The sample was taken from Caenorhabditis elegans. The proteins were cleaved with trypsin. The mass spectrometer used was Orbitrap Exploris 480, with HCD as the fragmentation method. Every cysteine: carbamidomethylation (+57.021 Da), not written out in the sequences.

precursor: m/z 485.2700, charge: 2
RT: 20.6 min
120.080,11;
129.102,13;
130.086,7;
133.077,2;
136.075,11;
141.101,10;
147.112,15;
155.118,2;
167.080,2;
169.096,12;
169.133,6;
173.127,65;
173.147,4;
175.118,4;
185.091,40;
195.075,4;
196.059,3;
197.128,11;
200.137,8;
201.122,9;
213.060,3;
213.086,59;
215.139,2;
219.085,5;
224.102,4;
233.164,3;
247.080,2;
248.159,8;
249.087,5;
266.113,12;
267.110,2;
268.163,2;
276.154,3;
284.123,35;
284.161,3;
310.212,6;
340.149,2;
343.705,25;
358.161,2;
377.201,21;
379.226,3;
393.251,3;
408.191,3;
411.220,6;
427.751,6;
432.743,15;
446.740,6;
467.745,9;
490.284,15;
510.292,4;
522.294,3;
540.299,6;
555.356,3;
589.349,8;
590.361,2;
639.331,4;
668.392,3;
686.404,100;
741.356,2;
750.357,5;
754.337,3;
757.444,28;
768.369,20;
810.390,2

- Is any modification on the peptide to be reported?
  No modifications to list.

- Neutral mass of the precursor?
  Take the m/z, subtract 1.00728, multiply what remains by 2, and you get 968.525 Da.

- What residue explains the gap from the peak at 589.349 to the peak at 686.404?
  The observed gap, 97.055, agrees with the residue mass of proline (P), 97.053.

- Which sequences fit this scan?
  #1 DPAPVITEK	strong, 90%

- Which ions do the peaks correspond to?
  147.112 [y1+ +K] | 276.154 [y2+ +E] | 377.201 [y3+ +T] | 490.284 [y4+ +I] | 589.349 [y5+ +V] | 686.404 [y6+ +P] | 343.705 [y6++] | 757.444 [y7+ +A] | 379.226 [y7++] | 427.751 [y8++ +P] | 213.086 [b2+ +DP] | 284.123 [b3+ +A] | 129.102 [y1-H2O+] | 130.086 [y1-NH3+] | 668.392 [y6-H2O+] | 195.075 [b2-H2O+] | 266.113 [b3-H2O+] | 185.091 [a2+] | 141.101 [internal PA-CO] | 169.096 [internal PA] | 169.133 [internal PV-CO] | 197.128 [internal PV] | 215.139 [internal IT] | 268.163 [internal APV] | 310.212 [internal PVI] | 540.299 [internal PVITE]